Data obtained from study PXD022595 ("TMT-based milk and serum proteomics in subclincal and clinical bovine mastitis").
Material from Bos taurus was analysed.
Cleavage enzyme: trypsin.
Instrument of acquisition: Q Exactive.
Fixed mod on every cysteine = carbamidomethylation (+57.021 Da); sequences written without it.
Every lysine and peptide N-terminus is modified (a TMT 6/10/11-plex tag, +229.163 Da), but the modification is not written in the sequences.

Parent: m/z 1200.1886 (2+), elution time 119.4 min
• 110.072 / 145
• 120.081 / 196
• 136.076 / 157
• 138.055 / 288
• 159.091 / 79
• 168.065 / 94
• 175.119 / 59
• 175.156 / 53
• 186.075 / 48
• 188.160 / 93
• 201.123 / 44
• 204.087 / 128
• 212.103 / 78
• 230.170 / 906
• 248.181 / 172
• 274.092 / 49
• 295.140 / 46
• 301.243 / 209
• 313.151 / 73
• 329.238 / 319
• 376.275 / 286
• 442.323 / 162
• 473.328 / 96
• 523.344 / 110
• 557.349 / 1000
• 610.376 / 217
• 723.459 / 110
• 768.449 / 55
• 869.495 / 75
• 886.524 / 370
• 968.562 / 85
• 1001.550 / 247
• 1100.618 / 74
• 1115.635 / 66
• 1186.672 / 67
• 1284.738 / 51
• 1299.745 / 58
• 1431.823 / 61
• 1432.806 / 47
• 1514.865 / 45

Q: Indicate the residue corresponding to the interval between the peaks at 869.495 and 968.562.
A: They sit 99.067 apart, and that matches valine (V) (residue mass 99.068).

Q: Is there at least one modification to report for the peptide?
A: Yes, the peptide is modified: deamidation on N12.

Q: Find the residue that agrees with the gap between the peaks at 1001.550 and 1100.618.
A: The interval measures 99.068 and matches valine (V), residue mass 99.068.

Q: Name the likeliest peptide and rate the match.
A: VLDPNTVFALVN(deam)YISFK - 99%

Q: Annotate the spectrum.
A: y1 (376.275); y2 (523.344); y3 (610.376); y4 (723.459); y5 (886.524); y6 (1001.550); y7 (1100.618); y9 (1284.738); b1 (329.238); b2 (442.323); b3 (557.349); b5 (768.449); b6 (869.495); b7 (968.562); b8 (1115.635); b9 (1186.672); b10 (1299.745); a1 (301.243); internal TV (201.123); internal PN (212.103); internal PNT-18 (295.140); internal PNT (313.151); F immonium (120.081); Y immonium (136.076); whole tag (230.170)

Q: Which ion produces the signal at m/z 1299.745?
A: At m/z 1299.745: b10, corresponding to the first 10 residues (VLDPNTVFAL), charge 1+.

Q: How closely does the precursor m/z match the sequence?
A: Against the calculated m/z of 1200.1850, the error is +3.0 ppm.

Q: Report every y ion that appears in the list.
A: y1, y2, y3, y4, y5, y6, y7 and y9.